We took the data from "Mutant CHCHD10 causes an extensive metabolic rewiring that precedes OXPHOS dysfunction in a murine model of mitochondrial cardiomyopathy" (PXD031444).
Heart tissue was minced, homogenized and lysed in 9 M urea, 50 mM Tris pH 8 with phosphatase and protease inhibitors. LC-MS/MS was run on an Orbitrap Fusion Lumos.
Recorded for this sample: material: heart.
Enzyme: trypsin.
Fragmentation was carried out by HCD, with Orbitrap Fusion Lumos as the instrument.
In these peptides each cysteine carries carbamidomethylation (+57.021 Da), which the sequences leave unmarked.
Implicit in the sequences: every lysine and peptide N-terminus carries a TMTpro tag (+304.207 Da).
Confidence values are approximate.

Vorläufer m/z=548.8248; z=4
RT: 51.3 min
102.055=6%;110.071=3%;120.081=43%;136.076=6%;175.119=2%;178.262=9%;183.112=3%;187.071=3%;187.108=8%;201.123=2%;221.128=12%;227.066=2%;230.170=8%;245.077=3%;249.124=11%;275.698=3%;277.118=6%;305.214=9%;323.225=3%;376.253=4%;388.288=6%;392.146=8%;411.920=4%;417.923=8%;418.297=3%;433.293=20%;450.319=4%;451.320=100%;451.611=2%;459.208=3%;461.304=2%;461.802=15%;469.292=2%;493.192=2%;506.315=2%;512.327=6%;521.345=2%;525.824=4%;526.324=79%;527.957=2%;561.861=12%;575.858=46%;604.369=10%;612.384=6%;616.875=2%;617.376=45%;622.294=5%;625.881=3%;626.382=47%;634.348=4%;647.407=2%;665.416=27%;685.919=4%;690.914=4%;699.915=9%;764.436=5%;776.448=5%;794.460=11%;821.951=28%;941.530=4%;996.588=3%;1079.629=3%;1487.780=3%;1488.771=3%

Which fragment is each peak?
imm. E at 102.055, imm. F at 120.081, int. VT-H2O at 183.112, int. GE at 187.071, int. VT at 201.123, int. TF-CO at 221.128, int. ED-H2O at 227.066, int. ED at 245.077, int. TF at 249.124, y2++ at 275.698, int. FE at 277.118, cleaved tag at 305.214, b1 at 376.253, int. FED at 392.146, b3++ at 433.293, y1 at 451.320, b4++ at 461.802, int. TFED at 493.192, b5++ at 526.324, b6++ at 575.858, b7-H2O++ at 617.376, b7++ at 626.382, y3-H2O at 647.407, y3 at 665.416, b8-H2O++ at 690.914, b8++ at 699.915, b9++ at 764.436, y4-H2O at 776.448, y4 at 794.460, b10++ at 821.951, y5 at 941.530

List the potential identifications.
- AGKGEVTFEDVK, very high

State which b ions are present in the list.
b1, b3, b4, b5, b6, b7, b8, b9 and b10.

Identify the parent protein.
Electrogenic aspartate/glutamate antiporter SLC25A13, mitochondrial (Slc25a13, Q9QXX4), residues 102 to 113.

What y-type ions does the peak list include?
y1, y2, y3, y4 and y5.

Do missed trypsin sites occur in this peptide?
The enzyme failed to cut after K3, giving a count of 1.